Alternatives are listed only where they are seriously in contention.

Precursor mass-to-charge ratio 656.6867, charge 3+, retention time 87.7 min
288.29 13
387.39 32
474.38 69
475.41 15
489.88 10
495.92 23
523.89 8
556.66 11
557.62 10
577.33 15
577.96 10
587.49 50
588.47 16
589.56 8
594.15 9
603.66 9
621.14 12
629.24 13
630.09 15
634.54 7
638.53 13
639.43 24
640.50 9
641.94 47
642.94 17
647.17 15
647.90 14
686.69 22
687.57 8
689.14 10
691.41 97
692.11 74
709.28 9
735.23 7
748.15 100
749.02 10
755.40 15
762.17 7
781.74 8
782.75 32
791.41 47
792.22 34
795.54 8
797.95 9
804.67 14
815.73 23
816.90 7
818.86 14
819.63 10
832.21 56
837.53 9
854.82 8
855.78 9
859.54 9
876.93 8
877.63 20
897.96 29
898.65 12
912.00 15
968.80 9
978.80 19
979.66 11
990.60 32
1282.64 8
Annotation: nothing assigned
Rank 1: no peptide assigned

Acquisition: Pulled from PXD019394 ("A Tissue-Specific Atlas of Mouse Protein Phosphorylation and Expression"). The sample under study is from Mus musculus. Sample conditions: run type: fraction series; material: brain; extract: whole proteome, in-gel tryptic digest; fraction: 6. Enzyme used for proteolysis: trypsin. MS2 spectra: CID, acquired on LTQ Orbitrap. Expect fragment mass errors of up to 0.5 m/z.